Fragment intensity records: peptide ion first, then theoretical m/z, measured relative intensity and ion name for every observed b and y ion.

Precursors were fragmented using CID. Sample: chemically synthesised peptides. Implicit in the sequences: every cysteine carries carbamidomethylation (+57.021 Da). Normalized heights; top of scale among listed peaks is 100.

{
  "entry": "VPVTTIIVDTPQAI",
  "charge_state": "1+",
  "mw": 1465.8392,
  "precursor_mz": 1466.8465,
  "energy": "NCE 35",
  "peaks": [[428.250,1,"y4"],[498.292,1,"b5"],[529.298,3,"y5"],[611.376,23,"b6"],[724.460,62,"b7"],[743.393,5,"y7"],[823.529,66,"b8"],[856.477,11,"y8"],[938.556,97,"b9"],[969.562,2,"y9"],[1039.603,100,"b10"],[1070.609,1,"y10"],[1136.656,1,"b11"],[1171.657,5,"y11"],[1264.715,17,"b12"],[1335.752,83,"b13"],[1367.778,1,"y13"]]
}

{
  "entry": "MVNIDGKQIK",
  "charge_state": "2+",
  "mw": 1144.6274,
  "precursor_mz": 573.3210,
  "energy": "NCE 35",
  "peaks": [[231.116,12,"b2"],[260.197,3,"y2"],[287.190,1,"y5++"],[344.703,1,"y6++"],[345.159,35,"b3"],[388.255,7,"y3"],[401.245,2,"y7++"],[458.243,100,"b4"],[458.267,100,"y8++"],[500.268,9,"b9++"],[507.801,33,"y9++"],[516.350,4,"y4"],[573.270,1,"b5"],[573.372,1,"y5"],[630.292,2,"b6"],[688.399,75,"y6"],[758.387,6,"b7"],[801.483,28,"y7"],[886.445,10,"b8"],[915.526,73,"y8"],[999.529,27,"b9"],[1014.594,6,"y9"]]
}

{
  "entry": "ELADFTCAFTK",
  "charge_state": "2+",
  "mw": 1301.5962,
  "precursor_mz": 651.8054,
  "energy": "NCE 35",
  "peaks": [[243.134,8,"b2"],[248.160,13,"y2"],[314.171,3,"b3"],[364.176,4,"y6++"],[395.229,18,"y3"],[429.198,6,"b4"],[437.710,4,"y7++"],[466.266,15,"y4"],[495.223,4,"y8++"],[530.742,28,"y9++"],[576.266,12,"b5"],[587.284,3,"y10++"],[626.297,51,"y5"],[677.314,3,"b6"],[727.344,100,"y6"],[837.345,1,"b7"],[874.413,53,"y7"],[908.382,4,"b8"],[989.440,38,"y8"],[1055.450,5,"b9"],[1060.477,38,"y9"],[1156.498,4,"b10"],[1173.561,2,"y10"]]
}

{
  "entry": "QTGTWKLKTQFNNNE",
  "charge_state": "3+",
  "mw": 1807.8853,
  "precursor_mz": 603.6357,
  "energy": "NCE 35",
  "peaks": [[230.114,3,"b2"],[262.103,7,"y2"],[287.135,1,"b3"],[376.146,4,"y3"],[388.183,1,"b4"],[408.224,1,"b7++"],[472.272,5,"b8++"],[490.189,12,"y4"],[522.795,6,"b9++"],[574.262,4,"b5"],[586.825,100,"b10++"],[618.323,4,"y10++"],[637.258,6,"y5"],[660.359,6,"b11++"],[702.357,6,"b6"],[711.362,5,"y11++"],[717.380,11,"b12++"],[761.886,2,"y12++"],[774.402,16,"b13++"],[790.397,53,"y13++"],[815.441,34,"b7"],[831.423,45,"b14++"],[840.921,7,"y14++"],[866.364,4,"y7"],[943.536,2,"b8"],[994.459,2,"y8"],[1107.543,2,"y9"],[1172.642,1,"b10"],[1235.638,1,"y10"],[1319.711,1,"b11"],[1433.754,1,"b12"]]
}

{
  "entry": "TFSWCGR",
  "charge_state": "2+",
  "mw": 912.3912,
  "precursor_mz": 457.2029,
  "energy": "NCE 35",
  "peaks": [[175.119,1,"y1"],[232.140,2,"y2"],[249.123,34,"b2"],[333.145,2,"y5++"],[336.155,4,"b3"],[392.171,6,"y3"],[406.679,2,"y6++"],[522.235,1,"b4"],[578.250,10,"y4"],[665.282,100,"y5"],[682.265,1,"b5"],[739.287,1,"b6"],[812.351,1,"y6"]]
}

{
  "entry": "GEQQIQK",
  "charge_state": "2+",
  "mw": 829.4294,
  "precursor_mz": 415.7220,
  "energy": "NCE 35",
  "peaks": [[147.113,39,"y1"],[187.071,55,"b2"],[275.171,25,"y2"],[315.130,24,"b3"],[322.690,72,"y5++"],[387.211,13,"y6++"],[388.255,28,"y3"],[443.188,18,"b4"],[516.314,59,"y4"],[556.273,44,"b5"],[644.373,100,"y5"],[684.331,57,"b6"]]
}

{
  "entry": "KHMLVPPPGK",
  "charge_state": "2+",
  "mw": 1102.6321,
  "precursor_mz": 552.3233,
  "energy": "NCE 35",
  "peaks": [[204.134,1,"y2"],[248.150,1,"y5++"],[266.161,2,"b2"],[297.684,1,"y6++"],[301.187,2,"y3"],[305.181,1,"b5++"],[353.707,1,"b6++"],[354.226,1,"y7++"],[397.202,2,"b3"],[398.240,3,"y4"],[402.233,1,"b7++"],[419.746,1,"y8++"],[450.760,1,"b8++"],[479.271,2,"b9++"],[488.276,100,"y9++"],[495.293,31,"y5"],[510.286,3,"b4"],[594.361,5,"y6"],[609.354,21,"b5"],[706.407,1,"b6"],[707.445,8,"y7"],[803.460,1,"b7"],[838.486,13,"y8"],[900.512,1,"b8"],[957.534,1,"b9"],[975.544,6,"y9"]]
}

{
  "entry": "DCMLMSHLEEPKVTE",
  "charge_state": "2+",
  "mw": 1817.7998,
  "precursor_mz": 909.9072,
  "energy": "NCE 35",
  "peaks": [[276.065,4,"b2"],[348.177,4,"y3"],[407.105,7,"b3"],[416.208,3,"y7++"],[438.164,3,"b7++"],[476.271,6,"y4"],[520.189,9,"b4"],[541.280,3,"y9++"],[559.227,6,"b9++"],[573.324,40,"y5"],[584.796,5,"y10++"],[650.316,6,"y11++"],[651.230,4,"b5"],[672.275,6,"b11++"],[702.367,11,"y6"],[706.858,7,"y12++"],[736.323,12,"b12++"],[738.262,9,"b6"],[772.378,19,"y13++"],[785.857,57,"b13++"],[831.409,19,"y7"],[836.381,97,"b14++"],[852.394,48,"y14++"],[875.321,13,"b7"],[944.494,13,"y8"],[988.405,20,"b8"],[1081.552,10,"y9"],[1117.448,30,"b9"],[1168.584,20,"y10"],[1246.490,100,"b10"],[1299.625,11,"y11"],[1343.543,2,"b11"],[1412.709,5,"y12"],[1471.638,7,"b12"],[1543.750,5,"y13"],[1570.706,1,"b13"],[1671.754,1,"b14"]]
}

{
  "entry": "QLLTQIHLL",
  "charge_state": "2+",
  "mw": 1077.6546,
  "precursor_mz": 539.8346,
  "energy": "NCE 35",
  "peaks": [[242.150,17,"b2"],[245.186,9,"y2"],[312.197,1,"y5++"],[355.234,17,"b3"],[362.721,17,"y6++"],[382.245,57,"y3"],[417.745,4,"b7++"],[419.263,25,"y7++"],[456.282,7,"b4"],[474.287,34,"b8++"],[475.805,1,"y8++"],[495.329,81,"y4"],[584.340,5,"b5"],[623.388,100,"y5"],[697.424,5,"b6"],[724.435,94,"y6"],[834.483,4,"b7"],[837.519,53,"y7"],[947.567,1,"b8"],[950.603,1,"y8"]]
}

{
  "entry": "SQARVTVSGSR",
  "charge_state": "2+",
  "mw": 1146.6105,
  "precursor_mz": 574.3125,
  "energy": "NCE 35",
  "peaks": [[175.119,27,"y1"],[216.098,28,"b2"],[262.151,6,"y2"],[287.135,14,"b3"],[319.172,11,"y3"],[322.180,9,"b6++"],[353.198,5,"y7++"],[406.204,53,"y4"],[415.230,6,"b8++"],[431.249,6,"y8++"],[443.236,39,"b4"],[466.767,32,"y9++"],[487.257,18,"b10++"],[505.273,25,"y5"],[542.305,88,"b5"],[606.321,100,"y6"],[643.352,16,"b6"],[705.389,99,"y7"],[742.421,50,"b7"],[829.453,42,"b8"],[861.490,4,"y8"],[886.474,35,"b9"],[932.527,7,"y9"],[973.506,65,"b10"]]
}

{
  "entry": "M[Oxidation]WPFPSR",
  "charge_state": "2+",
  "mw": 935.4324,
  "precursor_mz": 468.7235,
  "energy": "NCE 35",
  "peaks": [[175.119,3,"y1"],[262.151,2,"y2"],[302.166,1,"y5++"],[334.122,43,"b2"],[359.204,6,"y3"],[395.206,13,"y6++"],[431.175,1,"b3"],[506.272,4,"y4"],[578.243,4,"b4"],[603.325,100,"y5"],[675.296,2,"b5"],[762.328,1,"b6"],[789.404,3,"y6"]]
}

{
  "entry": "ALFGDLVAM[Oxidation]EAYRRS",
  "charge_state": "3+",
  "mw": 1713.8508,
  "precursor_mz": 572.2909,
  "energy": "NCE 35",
  "peaks": [[185.128,5,"b2"],[262.151,1,"y2"],[291.161,1,"y4++"],[332.197,2,"b3"],[389.218,6,"b4"],[391.201,1,"y6++"],[418.252,1,"y3"],[464.719,1,"y7++"],[500.237,4,"y8++"],[504.245,2,"b5"],[549.772,7,"y9++"],[581.315,1,"y4"],[606.314,3,"y10++"],[617.329,1,"b6"],[652.353,1,"y5"],[663.827,3,"y11++"],[692.338,36,"y12++"],[716.398,1,"b7"],[727.361,1,"b13++"],[765.872,100,"y13++"],[781.395,1,"y6"],[787.435,1,"b8"],[805.411,1,"b14++"],[822.414,1,"y14++"],[928.431,1,"y7"],[934.470,1,"b9"],[999.468,1,"y8"],[1063.513,1,"b10"],[1098.536,1,"y9"],[1134.550,1,"b11"],[1326.647,1,"y11"]]
}

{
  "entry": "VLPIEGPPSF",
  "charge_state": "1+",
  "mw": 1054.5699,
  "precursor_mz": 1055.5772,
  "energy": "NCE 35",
  "peaks": [[310.213,1,"b3"],[350.171,2,"y3"],[423.297,1,"b4"],[447.224,35,"y4"],[504.245,19,"y5"],[552.339,3,"b5"],[609.361,2,"b6"],[633.288,7,"y6"],[706.413,2,"b7"],[746.372,1,"y7"],[803.466,2,"b8"],[843.425,100,"y8"],[890.498,10,"b9"],[956.509,1,"y9"]]
}

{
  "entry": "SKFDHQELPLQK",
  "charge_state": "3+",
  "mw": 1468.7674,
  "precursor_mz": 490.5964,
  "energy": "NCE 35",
  "peaks": [[147.113,2,"y1"],[182.105,1,"b3++"],[216.134,12,"b2"],[243.158,4,"y4++"],[275.171,4,"y2"],[299.700,2,"y5++"],[308.148,4,"b5++"],[363.203,9,"b3"],[364.221,2,"y6++"],[372.177,15,"b6++"],[388.255,2,"y3"],[428.250,15,"y7++"],[436.698,18,"b7++"],[478.230,6,"b4"],[485.308,49,"y4"],[493.241,1,"b8++"],[496.780,8,"y8++"],[541.767,7,"b9++"],[554.293,15,"y9++"],[598.309,29,"b10++"],[598.392,29,"y5"],[615.289,24,"b5"],[627.828,100,"y10++"],[662.338,18,"b11++"],[691.875,2,"y11++"],[727.435,17,"y6"],[743.347,1,"b6"],[855.493,5,"y7"],[872.390,2,"b7"],[985.474,5,"b8"],[992.552,1,"y8"],[1082.526,1,"b9"],[1107.579,1,"y9"],[1195.611,1,"b10"]]
}